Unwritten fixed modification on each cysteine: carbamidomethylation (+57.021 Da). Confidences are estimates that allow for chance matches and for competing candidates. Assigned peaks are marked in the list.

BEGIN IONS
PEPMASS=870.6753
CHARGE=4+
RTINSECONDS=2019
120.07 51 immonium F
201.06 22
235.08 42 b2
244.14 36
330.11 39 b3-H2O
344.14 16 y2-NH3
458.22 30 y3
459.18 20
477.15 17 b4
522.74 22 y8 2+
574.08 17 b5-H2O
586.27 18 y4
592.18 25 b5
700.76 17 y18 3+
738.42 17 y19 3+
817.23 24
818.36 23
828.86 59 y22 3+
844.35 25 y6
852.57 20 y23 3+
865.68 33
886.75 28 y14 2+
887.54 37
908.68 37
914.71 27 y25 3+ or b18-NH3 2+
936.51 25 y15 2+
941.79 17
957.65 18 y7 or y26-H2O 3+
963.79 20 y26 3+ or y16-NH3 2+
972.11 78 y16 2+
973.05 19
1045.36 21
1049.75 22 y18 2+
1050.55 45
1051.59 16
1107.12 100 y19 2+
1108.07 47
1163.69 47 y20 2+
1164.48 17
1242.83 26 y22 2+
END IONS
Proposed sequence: FSIEDFEGAGTINGVAVHEFSIDSLEEKPWR
Posterior probability: 0.99
Not ruled out: none
Formula: C157H231N39O51 | Precursor mass error: +1.1 ppm | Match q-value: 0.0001 | Organism: Drosophila melanogaster

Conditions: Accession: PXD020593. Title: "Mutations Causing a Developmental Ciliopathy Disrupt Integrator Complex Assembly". The study covers Drosophila melanogaster and Homo sapiens. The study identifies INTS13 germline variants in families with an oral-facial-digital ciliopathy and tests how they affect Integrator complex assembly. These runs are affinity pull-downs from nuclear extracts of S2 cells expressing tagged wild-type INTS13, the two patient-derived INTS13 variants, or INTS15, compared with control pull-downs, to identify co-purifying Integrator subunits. Experimental condition: strain: S2. Proteins were proteolysed with trypsin. Measurements were performed with Orbitrap Fusion as the instrument. Fragments were measured at unit resolution, so match them within 0.5 m/z.